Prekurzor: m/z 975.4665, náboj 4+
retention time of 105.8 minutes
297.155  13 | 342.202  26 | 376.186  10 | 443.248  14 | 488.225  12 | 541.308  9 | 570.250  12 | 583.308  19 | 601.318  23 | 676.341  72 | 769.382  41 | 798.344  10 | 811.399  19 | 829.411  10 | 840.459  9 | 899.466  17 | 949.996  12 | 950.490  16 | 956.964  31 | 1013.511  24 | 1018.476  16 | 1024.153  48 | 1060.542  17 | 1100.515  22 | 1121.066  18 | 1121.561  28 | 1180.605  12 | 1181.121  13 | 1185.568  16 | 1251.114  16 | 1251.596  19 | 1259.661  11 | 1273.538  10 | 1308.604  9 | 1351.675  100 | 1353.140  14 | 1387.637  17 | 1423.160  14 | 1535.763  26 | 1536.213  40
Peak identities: {"y5": 541.308, "y8": 840.459, "y10": 1060.542, "y13": 1351.675, "y13++": 676.341, "y14++": 769.382, "y16++": 899.466, "y17++": 956.964, "y18++": 1013.511, "y20++": 1121.066, "y21++": 1185.568, "y22++": 1251.114, "y23++": 1308.604, "y25++": 1387.637, "y26++": 1423.160, "y28+++": 1024.153, "b3": 342.202, "b4": 443.248, "b6": 601.318, "b8": 829.411, "b35+++": 1251.596, "b6-H2O": 583.308, "b8-H2O": 811.399, "internal PQA": 297.155, "internal LDF": 376.186, "internal PQAASD": 570.250, "y20++ isotope": 1121.561}
Best match: DILTGTPMPQAASDMESQLDFLWPGHGYGLEISHGK, 0.99
PTMs: none
Chemical formula: C173H260N44O55S2
Theoretical neutral mass: 3897.8342 Da
Matched intensity: 75%
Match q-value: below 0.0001
From protein: Helicase domain protein (Pden_3841, A1B8R3)
Location: 284-319
Species: Paracoccus denitrificans
Neutral mass: 3897.837 Da

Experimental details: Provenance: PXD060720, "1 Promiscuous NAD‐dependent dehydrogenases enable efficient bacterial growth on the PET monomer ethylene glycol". In terms of species, the sample is from Paracoccus denitrificans SD1. Recorded for this sample: material: cells. Proteins were subjected to digestion with trypsin. Instrument used: Orbitrap Exploris 480. Fragmentation used: HCD.